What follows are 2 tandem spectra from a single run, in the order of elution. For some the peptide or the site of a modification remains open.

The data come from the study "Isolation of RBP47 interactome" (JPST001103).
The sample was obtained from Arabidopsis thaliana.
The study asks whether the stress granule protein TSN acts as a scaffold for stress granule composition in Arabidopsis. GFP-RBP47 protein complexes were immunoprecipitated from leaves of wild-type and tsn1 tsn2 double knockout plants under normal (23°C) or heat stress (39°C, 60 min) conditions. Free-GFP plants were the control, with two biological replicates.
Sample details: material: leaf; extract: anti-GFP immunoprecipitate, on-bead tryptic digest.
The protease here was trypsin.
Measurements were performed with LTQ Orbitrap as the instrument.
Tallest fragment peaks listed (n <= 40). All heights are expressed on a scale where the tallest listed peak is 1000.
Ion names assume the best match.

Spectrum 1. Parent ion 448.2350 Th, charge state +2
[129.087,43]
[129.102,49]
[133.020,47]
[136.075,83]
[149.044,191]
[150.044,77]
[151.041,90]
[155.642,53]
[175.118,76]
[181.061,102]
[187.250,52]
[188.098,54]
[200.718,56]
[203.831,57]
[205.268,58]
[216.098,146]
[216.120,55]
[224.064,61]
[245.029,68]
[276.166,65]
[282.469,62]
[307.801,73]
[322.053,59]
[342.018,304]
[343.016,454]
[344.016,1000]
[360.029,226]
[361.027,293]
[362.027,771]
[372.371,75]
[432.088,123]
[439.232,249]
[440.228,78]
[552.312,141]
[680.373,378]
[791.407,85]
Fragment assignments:
| m/z | ion |
|---|---|
| 175.118 | y1 |
| 276.166 | y2 |
| 439.232 | y3 |
| 552.312 | y4 |
| 680.373 | y5 |
| 216.098 | b2 |
| 791.407 | y6-NH3 |
| 136.075 | imm. Y |
First choice: SQQIYTR (confident)
Mods: none
Molecular formula: C38H62N12O13
Theoretical neutral mass: 894.4559 Da
Mass error: -0.5 ppm
Cleavages seen: 5 of 6
Precursor neutral mass: 894.455 Da
Termini: one end was not made by the enzyme

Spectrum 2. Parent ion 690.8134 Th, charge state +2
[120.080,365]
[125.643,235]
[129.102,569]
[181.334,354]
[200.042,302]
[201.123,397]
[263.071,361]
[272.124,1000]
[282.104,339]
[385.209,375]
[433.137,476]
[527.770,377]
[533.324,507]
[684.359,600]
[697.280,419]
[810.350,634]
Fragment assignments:
| m/z | ion |
|---|---|
| 697.280 | y6 |
| 810.350 | y7 |
| 272.124 | b3 |
| 385.209 | b4 |
| 684.359 | b7 |
| 129.102 | a2 |
| 263.071 | internal DM(ox) |
First choice: GVDLDALLDM(ox)STD (likely)
Precursor neutral mass: 1379.612 Da